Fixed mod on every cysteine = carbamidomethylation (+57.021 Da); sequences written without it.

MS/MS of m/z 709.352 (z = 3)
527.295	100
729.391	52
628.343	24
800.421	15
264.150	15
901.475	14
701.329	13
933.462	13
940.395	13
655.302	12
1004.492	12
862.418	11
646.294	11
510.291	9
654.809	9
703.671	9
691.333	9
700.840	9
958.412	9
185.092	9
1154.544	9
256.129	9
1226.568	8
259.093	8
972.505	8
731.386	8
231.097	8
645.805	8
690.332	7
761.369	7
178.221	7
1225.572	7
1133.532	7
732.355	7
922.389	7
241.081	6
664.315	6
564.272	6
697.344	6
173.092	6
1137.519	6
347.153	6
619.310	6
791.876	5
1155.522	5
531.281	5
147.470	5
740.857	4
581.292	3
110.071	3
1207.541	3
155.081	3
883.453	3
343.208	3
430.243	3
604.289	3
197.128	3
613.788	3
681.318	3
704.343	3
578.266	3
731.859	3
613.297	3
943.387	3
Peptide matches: {"EESTTVHSSPVATATTPSPAR": 0.99}
Chemical formula: C88H144N26O35
Monoisotopic mass: 2125.0287 Da
Explained intensity: 63%
Observed mass: 2125.034 Da
Cleavage: one end was not made by the enzyme
Explained peaks:
527.295	100 "y5"
729.391	52 "y7"
628.343	24 "y6"
800.421	15 "y8"
264.150	15 "y5++"
901.475	14 "y9"
701.329	13 "n/a"
933.462	13 "n/a"
940.395	13 "b9-H2O"
655.302	12 "b13-H2O++ isotope"
1004.492	12 "n/a"
862.418	11 "n/a"
646.294	11 "n/a"
510.291	9 "n/a"
654.809	9 "b13-H2O++"
703.671	9 "prec-NH3+++"
691.333	9 "n/a"
700.840	9 "n/a"
958.412	9 "b9"
185.092	9 "int SP"
1154.544	9 "b11"
256.129	9 "int SPA"
1226.568	8 "b12 isotope"
259.093	8 "b2"
972.505	8 "y10"
731.386	8 "n/a"
231.097	8 "a2"
645.805	8 "n/a"
690.332	7 "b14-H2O++"
761.369	7 "n/a"
178.221	7 "n/a"
1225.572	7 "b12"
1133.532	7 "n/a"
732.355	7 "n/a"
922.389	7 "n/a"
241.081	6 "b2-H2O"
664.315	6 "n/a"
564.272	6 "n/a"
697.344	6 "n/a"
173.092	6 "int AT"
1137.519	6 "n/a"
347.153	6 "n/a"
619.310	6 "n/a"
791.876	5 "n/a"
1155.522	5 "n/a"
531.281	5 "n/a"
147.470	5 "n/a"
740.857	4 "b15-H2O++"
581.292	3 "n/a"
110.071	3 "immonium H"
1207.541	3 "n/a"
155.081	3 "int AT-H2O"
883.453	3 "n/a"
343.208	3 "y3"
430.243	3 "y4"
604.289	3 "b12-H2O++"
197.128	3 "int PV"
613.788	3 "n/a"
681.318	3 "n/a"
704.343	3 "n/a"
578.266	3 "n/a"
731.859	3 "n/a"
613.297	3 "n/a"
943.387	3 "n/a"

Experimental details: Experimental condition: run type: standard; material: synthetic tryptic peptide pool. Which instrument and fragmentation? Orbitrap Fusion ETD and HCD. The peptides are synthetic standards.